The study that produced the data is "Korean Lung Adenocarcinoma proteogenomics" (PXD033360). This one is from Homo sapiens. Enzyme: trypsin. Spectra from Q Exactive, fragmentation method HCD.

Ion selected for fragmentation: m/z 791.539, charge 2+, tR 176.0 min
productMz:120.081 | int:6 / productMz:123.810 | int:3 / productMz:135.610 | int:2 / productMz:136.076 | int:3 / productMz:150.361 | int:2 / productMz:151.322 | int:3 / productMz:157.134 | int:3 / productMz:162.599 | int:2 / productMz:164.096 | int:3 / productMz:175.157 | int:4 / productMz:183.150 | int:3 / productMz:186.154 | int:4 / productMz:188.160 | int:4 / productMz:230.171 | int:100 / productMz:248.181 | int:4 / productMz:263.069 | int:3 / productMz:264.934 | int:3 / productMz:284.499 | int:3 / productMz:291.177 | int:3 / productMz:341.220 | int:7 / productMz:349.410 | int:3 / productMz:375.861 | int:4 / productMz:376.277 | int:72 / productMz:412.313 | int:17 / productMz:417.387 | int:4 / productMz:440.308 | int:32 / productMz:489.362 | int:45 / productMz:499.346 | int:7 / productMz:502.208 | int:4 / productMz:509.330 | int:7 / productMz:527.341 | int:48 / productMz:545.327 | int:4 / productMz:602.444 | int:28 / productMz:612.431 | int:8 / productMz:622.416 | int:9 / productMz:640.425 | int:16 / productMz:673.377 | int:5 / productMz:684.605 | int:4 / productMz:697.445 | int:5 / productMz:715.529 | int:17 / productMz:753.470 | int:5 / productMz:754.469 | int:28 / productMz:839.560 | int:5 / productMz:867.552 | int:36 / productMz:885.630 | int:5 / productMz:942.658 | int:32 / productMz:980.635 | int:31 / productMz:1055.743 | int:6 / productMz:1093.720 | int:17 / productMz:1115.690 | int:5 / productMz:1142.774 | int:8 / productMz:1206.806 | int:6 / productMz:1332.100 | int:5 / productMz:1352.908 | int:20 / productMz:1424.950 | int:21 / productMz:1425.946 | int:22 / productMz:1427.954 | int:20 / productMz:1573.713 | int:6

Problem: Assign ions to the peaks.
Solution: 376.277 -> y1 | 489.362 -> y2 | 602.444 -> y3 | 715.529 -> y4 | 885.630 -> y6 | 942.658 -> y7 | 1055.743 -> y8 | 1142.774 -> y9 | 440.308 -> b2 | 527.341 -> b3 | 640.425 -> b4 | 697.445 -> b5 | 754.469 -> b6 | 867.552 -> b7 | 980.635 -> b8 | 1093.720 -> b9 | 1206.806 -> b10 | 509.330 -> b3-H2O | 622.416 -> b4-H2O | 412.313 -> a2 | 499.346 -> a3 | 612.431 -> a4 | 839.560 -> a7 | 341.220 -> internal-IGGI | 230.171 -> intact tag

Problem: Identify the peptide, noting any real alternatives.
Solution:
* [TMT6plex]-PLSIGGIIILK[TMT6plex]: 99%

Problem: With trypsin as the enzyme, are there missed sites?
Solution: No.

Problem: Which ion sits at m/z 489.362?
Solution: Identity of m/z 489.362: y2 - the last 2 residues (LK), charge 1+.